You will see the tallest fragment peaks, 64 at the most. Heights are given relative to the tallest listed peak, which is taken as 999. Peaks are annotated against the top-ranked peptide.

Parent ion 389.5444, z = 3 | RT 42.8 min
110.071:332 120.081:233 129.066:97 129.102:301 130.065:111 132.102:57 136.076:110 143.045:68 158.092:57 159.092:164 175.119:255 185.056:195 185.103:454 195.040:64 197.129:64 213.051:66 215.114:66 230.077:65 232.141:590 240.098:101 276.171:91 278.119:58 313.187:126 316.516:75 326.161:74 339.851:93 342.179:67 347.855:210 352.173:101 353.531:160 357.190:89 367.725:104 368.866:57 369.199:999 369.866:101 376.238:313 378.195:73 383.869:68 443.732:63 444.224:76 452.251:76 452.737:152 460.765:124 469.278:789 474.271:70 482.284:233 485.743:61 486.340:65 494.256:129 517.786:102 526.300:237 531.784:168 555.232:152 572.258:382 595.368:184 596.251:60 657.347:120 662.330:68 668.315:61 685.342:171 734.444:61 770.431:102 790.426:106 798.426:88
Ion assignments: 369.199: y3, 469.278: y7^2, 232.141: y2, 185.103: y3^2, 572.258: b4, 110.071: imm. H, 376.238: y6^2, 175.119: y1, 526.300: y8^2, 482.284: y4, 595.368: y5, 685.342: b5, 159.092: imm. W, 555.232: b4-NH3, 313.187: y7^3, 460.765: y7-NH3^2, 657.347: a5, 367.725: y6-NH3^2, 770.431: a6, 517.786: y8-NH3^2, 352.173: y3-NH3, 798.426: b6, 383.869: parent-NH3^3, 215.114: y2-NH3, 213.051: b2-NH3, 230.077: b2, 668.315: b5-NH3, 734.444: y6-NH3, 278.119: b4-NH3^2, 158.092: y1-NH3
Candidate: DNWRLLHGR
Posterior probability: 99%
Mods: none
Calculated mass: 1165.6105 Da
Bond coverage: 8 of 8
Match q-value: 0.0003
Protein match: Gamma-butyrobetaine dioxygenase (BBOX1, O75936)
Position in protein: 341-349
Protein's organism: Homo sapiens
Order not shown by the fragments: none

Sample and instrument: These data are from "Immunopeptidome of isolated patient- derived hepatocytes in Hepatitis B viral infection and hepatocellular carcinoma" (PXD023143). The sample was taken from Homo sapiens. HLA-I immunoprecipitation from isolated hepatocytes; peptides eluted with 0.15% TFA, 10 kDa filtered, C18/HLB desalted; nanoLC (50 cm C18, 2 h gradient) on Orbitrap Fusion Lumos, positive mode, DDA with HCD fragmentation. Conditions of this sample: extract: HLA-I bound peptides (immunoprecipitation). The analysis was done without digesting the sample with a protease. Acquisition: HCD on Orbitrap Fusion Lumos.